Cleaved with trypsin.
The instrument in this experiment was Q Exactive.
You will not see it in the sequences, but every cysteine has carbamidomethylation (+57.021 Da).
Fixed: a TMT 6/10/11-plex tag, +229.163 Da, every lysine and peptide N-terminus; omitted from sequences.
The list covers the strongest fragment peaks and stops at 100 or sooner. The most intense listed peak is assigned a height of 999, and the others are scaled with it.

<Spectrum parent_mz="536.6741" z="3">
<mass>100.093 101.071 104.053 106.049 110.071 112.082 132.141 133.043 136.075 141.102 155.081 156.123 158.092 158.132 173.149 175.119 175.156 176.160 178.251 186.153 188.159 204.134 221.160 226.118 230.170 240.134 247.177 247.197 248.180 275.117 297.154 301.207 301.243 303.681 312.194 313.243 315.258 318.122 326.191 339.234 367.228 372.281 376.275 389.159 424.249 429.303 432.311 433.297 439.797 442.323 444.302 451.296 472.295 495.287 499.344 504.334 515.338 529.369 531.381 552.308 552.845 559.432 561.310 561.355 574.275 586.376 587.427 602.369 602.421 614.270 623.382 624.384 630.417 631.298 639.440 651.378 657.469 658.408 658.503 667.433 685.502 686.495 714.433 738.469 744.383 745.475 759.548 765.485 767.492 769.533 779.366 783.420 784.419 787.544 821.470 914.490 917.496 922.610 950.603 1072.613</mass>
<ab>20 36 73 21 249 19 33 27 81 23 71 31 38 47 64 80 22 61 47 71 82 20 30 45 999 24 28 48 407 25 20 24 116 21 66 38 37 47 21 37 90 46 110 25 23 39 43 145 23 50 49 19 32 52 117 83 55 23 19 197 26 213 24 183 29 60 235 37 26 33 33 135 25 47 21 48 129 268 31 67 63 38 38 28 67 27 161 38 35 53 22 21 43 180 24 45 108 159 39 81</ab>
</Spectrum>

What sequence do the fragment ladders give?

The neutral mass calculated from the precursor m/z 536.6741 and charge 3+ is 1607.000 Da.

Take water plus a proton (19.018) as the start and read the y series from the C-terminus:
y1 376.275: +357.257 = K(+229.16)
y2 433.297: +57.022 = G
y3 504.334: +71.037 = A
y4 561.355: +57.021 = G
y5 658.408: +97.053 = P
y6 821.470: +163.062 = Y
Intact peptide (MH+) less the final y ion: 786.54 = a gap, left open

b-ion ladder, read starting at the N-terminus, from a single proton (1.007):
b1 587.427: +586.420 = K(+229.16) with the terminal +229.16
b2 686.495: +99.068 = V
b3 787.544: +101.049 = T
b4 950.603: +163.059 = Y

Result: KVTYPGAGK, 1607.002 Da (calculated).

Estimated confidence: very high
Ions assigned: 136.075: imm(Y); 226.118: internal PGA; 230.170: tag ion; 376.275: y(1); 433.297: y(2); 504.334: y(3); 552.845: b(6)++; 559.432: a(1); 561.355: y(4); 587.427: b(1); 658.408: y(5); 658.503: a(2); 686.495: b(2); 759.548: a(3); 769.533: b(3)-H2O; 787.544: b(3); 821.470: y(6); 922.610: a(4); 950.603: b(4)